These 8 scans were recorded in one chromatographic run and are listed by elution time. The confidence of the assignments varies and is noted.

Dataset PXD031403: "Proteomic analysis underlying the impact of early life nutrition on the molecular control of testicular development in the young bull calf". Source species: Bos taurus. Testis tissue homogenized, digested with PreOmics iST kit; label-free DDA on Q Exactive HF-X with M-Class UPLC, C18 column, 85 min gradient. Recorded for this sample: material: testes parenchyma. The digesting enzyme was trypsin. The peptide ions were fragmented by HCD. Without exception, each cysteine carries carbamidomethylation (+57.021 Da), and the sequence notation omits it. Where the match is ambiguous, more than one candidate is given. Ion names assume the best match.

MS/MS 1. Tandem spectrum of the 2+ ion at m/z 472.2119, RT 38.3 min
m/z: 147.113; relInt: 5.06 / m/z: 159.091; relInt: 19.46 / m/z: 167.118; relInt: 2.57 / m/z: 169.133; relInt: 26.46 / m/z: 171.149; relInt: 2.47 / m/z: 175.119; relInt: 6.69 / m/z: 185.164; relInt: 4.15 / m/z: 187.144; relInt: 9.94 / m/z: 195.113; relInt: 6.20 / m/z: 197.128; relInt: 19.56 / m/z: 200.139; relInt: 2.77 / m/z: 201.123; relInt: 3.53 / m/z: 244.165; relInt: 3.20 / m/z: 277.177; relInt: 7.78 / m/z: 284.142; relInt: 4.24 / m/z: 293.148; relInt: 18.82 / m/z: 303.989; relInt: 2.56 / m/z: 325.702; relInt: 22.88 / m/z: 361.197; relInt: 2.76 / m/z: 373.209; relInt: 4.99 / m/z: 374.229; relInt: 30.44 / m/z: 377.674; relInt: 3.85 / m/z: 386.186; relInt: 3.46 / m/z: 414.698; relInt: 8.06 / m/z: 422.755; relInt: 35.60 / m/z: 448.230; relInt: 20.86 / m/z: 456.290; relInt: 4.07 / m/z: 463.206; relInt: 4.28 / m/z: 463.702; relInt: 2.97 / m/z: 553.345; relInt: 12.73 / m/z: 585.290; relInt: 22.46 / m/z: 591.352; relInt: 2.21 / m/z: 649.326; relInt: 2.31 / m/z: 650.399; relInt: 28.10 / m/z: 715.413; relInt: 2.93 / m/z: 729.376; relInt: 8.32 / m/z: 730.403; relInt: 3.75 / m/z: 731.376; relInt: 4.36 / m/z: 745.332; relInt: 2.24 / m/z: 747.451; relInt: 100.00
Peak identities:
mz,ion
585.290,y4
448.230,y3
159.091,Imm-W
293.148,y4++
414.698,y6++
175.119,y1
463.206,precursor-H2O++
284.142,y4-H2O++
377.674,y5-NH3++
386.186,y5++
463.702,precursor-NH3++
361.197,y2
Possible sequences:
1) DGWHSWR - very strong, 99%
Precursor mass error: -0.4 ppm | Bond coverage: 6 of 6
Probably mixed in: VPPPPPIAR, 2+, precursor 472.29. Ions: b2 197.128, y4 456.290, y5 553.345, y6 650.399, y7 747.451

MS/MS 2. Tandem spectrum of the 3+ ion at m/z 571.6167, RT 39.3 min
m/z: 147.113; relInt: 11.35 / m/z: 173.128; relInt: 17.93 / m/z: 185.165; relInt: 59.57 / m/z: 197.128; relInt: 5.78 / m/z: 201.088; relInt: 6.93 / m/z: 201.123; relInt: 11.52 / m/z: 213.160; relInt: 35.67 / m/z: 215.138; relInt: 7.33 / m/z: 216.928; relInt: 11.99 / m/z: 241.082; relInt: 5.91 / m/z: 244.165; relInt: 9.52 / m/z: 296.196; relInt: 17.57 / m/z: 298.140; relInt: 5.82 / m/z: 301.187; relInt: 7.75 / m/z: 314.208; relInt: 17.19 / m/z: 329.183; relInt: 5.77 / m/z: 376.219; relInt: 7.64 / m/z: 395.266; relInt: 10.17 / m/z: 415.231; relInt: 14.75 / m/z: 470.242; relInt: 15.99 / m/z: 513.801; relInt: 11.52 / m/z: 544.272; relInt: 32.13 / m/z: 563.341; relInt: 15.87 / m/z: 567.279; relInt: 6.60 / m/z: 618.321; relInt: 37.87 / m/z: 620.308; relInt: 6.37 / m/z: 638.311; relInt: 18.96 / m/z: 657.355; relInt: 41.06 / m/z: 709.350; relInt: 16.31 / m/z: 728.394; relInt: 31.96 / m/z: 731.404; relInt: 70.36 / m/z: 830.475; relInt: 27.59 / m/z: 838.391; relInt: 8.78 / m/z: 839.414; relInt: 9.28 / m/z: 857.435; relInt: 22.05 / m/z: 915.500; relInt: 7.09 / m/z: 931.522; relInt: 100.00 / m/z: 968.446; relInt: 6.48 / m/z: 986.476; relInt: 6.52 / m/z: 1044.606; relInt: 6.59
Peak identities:
mz,ion
657.355,y6
544.272,y5
728.394,y7
857.435,y8
638.311,b6-H2O
709.350,b7-H2O
415.231,y4
147.113,y1
244.165,y2
838.391,b8-H2O
301.187,y3
567.279,b5-H2O
986.476,y9
298.140,internal-PEA
329.183,y6++
Possible sequences:
1) ETKPEAAEEALENGPK - very strong, 99%
Precursor mass error: +1.1 ppm | Bond coverage: 9 of 15
Probably mixed in: VLTVINQTQK, 2+, precursor 572.34. Ions: b2 213.160, b3 314.208, y3 376.219, y5 618.321, y6 731.404, y7 830.475, y8 931.522, y9 1044.606

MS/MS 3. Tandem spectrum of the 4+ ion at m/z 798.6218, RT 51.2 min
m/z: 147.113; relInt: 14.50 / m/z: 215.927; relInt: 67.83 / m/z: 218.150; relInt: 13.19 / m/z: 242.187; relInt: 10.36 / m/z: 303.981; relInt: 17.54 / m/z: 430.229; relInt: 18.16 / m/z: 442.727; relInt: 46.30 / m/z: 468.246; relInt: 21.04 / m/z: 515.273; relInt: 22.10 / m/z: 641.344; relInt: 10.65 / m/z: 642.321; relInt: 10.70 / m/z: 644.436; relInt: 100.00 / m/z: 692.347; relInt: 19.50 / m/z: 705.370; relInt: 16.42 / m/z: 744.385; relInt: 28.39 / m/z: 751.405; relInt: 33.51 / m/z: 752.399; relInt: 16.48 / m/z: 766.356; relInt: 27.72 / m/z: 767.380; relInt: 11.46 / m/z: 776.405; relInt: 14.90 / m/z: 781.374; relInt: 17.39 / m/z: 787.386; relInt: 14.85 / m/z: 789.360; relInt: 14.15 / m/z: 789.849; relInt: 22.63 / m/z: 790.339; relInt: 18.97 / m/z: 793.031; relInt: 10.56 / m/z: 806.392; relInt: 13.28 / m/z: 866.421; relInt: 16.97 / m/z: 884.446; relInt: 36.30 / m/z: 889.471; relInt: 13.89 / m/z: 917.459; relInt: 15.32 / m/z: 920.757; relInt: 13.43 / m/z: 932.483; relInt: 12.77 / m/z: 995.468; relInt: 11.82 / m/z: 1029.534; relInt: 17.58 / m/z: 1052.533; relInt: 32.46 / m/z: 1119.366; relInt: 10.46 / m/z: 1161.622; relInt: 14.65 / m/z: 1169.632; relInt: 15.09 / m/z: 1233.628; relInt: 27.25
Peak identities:
mz,ion
442.727,y9++
884.446,y9
1052.533,y11
787.386,y8
147.113,y1
218.150,y2
Possible sequences:
1) GEGESPPVNGTEEAAGATGDAIEPAPPSQGAEAK - weak, 60%

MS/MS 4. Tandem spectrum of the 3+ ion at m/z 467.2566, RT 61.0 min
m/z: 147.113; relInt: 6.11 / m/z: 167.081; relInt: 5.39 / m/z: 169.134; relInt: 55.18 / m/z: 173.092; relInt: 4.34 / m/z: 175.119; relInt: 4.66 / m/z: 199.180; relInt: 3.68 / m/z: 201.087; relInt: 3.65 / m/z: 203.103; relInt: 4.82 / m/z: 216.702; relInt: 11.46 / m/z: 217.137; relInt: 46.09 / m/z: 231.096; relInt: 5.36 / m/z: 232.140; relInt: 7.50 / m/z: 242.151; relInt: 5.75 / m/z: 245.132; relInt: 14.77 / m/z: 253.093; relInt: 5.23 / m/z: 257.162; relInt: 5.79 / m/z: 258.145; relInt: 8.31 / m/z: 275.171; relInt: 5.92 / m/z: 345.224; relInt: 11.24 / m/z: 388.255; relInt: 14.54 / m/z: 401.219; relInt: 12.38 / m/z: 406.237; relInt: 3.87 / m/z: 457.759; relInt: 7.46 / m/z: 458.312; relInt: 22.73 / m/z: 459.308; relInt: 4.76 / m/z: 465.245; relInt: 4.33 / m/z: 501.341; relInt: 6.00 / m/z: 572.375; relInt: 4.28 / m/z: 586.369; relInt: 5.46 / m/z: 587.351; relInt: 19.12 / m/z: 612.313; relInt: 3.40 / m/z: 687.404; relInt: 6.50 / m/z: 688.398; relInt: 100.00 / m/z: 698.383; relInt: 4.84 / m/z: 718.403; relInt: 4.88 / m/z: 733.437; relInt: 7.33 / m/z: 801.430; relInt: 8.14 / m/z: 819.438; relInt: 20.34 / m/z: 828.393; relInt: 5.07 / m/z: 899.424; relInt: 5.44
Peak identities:
mz,ion
388.255,y3
258.145,y2-NH3
687.404,y6
147.113,y1
501.341,y4
275.171,y2
257.162,y2-H2O
899.424,b8
828.393,b7
465.245,b4
572.375,y5
612.313,b5
Possible sequences:
1) LVHDFTDAIIQK - strong, 90%
Precursor mass error: -2.0 ppm | Bond coverage: 8 of 11

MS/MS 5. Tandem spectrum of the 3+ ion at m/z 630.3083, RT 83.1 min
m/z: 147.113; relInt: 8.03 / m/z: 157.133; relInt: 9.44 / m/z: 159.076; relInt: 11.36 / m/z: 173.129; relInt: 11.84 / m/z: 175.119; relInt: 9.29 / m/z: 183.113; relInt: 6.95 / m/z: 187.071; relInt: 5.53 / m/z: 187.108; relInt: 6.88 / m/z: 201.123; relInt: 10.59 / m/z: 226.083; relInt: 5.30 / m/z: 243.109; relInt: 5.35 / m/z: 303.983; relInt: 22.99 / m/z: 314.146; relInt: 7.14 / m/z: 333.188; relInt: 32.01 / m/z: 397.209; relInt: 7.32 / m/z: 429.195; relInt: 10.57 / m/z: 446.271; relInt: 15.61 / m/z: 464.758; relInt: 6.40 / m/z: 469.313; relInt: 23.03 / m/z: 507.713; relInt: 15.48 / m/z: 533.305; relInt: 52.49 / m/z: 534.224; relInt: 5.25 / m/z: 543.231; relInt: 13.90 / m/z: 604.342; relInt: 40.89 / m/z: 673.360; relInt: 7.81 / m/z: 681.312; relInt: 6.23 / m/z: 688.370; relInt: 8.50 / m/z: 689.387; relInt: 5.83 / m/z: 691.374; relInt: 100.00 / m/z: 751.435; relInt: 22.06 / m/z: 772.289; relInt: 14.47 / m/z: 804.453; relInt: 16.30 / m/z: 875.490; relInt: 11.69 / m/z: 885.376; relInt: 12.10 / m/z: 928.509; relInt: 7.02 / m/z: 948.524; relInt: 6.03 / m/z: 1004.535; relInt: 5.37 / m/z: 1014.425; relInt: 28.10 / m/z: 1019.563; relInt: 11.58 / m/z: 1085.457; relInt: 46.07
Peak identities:
mz,ion
691.374,y7
533.305,y5
1085.457,b10
604.342,y6
333.188,y3
1014.425,b9
804.453,y8
446.271,y4
507.713,b9++
772.289,b7
543.231,b10++
885.376,b8
173.129,internal-LS-CO
875.490,y9
159.076,a2
201.123,internal-LS
175.119,y1
673.360,y7-H2O
183.113,internal-LS-H2O
187.071,b2
1004.535,y10
534.224,b10-H2O++
Possible sequences:
1) DAM(ox)TEHALEALSASLGTR - very strong, 99%
Precursor mass error: +1.8 ppm | Bond coverage: 11 of 17

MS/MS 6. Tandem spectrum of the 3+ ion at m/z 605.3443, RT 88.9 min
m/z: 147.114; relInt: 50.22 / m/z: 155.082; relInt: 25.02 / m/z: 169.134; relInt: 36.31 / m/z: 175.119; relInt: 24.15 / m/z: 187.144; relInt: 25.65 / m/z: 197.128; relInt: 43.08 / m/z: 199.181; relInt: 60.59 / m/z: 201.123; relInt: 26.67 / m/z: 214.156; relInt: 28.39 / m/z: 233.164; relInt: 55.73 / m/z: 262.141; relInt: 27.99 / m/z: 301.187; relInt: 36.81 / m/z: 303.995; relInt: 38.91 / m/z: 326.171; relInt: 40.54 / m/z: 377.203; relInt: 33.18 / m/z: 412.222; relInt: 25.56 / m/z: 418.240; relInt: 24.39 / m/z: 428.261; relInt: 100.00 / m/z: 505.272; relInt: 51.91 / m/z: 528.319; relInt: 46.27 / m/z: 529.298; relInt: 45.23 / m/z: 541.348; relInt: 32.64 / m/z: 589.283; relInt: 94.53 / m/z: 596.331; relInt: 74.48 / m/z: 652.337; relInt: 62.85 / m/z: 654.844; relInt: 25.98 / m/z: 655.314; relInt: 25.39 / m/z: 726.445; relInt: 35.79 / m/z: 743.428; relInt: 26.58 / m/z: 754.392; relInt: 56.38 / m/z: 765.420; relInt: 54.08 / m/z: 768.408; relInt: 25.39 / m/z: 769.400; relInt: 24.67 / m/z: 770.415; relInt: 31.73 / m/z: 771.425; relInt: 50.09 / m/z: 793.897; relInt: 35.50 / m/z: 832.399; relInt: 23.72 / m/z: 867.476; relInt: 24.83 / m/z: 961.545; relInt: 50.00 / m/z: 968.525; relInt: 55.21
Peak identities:
mz,ion
652.337,y6
765.420,y7
505.272,y5
961.545,y9
418.240,y4
175.119,y1
Possible sequences:
1) QVVLVGQEPVLFSGSVR - strong, 90%
Precursor mass error: +0.7 ppm | Bond coverage: 6 of 16

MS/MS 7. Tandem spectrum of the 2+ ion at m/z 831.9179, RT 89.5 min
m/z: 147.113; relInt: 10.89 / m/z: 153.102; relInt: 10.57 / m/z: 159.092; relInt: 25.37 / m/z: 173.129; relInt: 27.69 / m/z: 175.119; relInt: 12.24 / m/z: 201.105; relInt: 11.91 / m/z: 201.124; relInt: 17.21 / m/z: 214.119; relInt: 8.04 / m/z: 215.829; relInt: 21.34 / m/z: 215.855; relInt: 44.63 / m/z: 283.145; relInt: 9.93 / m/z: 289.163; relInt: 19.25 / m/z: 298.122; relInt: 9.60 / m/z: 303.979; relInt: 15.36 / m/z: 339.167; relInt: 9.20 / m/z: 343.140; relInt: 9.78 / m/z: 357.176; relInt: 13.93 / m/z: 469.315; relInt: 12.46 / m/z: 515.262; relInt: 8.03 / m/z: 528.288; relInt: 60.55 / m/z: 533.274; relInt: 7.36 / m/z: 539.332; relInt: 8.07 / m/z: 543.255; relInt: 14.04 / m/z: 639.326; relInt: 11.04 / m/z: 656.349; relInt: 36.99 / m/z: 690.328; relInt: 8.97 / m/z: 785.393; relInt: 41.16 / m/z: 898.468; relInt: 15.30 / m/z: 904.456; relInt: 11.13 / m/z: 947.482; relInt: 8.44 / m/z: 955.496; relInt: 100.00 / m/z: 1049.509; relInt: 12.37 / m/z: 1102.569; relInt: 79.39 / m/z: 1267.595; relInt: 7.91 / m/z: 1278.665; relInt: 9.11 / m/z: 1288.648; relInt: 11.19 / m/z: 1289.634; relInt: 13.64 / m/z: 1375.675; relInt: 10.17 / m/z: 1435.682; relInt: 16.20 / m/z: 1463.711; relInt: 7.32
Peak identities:
mz,ion
955.496,y10
1102.569,y11
528.288,y6
785.393,y8
656.349,y7
173.129,a2
159.092,Imm-W
289.163,y3
201.124,b2
898.468,y9
543.255,b5-H2O
357.176,b4-H2O
175.119,y1
1288.648,y12
639.326,y7-NH3
1375.675,y13
690.328,b6-H2O
Possible sequences:
1) SLSSWFGLEQPAAGGR - very strong, 99%
Precursor mass error: +3.1 ppm | Bond coverage: 11 of 15

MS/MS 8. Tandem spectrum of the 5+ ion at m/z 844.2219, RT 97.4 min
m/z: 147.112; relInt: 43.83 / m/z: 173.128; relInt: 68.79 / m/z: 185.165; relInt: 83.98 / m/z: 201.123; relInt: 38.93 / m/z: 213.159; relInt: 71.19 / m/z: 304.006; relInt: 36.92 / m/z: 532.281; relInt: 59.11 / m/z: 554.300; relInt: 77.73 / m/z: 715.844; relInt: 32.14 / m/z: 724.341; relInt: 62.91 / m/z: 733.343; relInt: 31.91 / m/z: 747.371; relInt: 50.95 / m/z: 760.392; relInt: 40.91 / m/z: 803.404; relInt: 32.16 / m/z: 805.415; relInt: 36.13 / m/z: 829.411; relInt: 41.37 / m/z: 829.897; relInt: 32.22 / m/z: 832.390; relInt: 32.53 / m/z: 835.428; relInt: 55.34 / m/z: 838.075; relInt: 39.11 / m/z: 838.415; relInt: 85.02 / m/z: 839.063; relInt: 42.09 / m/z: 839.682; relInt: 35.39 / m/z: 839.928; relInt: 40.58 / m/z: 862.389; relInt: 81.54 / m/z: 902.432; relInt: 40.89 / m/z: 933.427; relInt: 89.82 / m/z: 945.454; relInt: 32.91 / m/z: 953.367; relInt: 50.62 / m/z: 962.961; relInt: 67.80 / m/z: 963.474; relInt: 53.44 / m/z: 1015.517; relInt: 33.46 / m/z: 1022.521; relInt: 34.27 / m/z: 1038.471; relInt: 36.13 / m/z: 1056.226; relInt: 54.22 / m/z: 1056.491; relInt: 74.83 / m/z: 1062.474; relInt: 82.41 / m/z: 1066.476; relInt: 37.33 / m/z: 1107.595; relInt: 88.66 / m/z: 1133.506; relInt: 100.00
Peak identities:
mz,ion
1133.506,y11
933.427,y9
185.165,a2
1062.474,y10
862.389,y8
213.159,b2
532.281,y5
747.371,y7
147.112,y1
Possible sequences:
1) LVESVIQTAVDRLGSTEETATDVQTQAQLAEADSQEAGQK - weak, 60%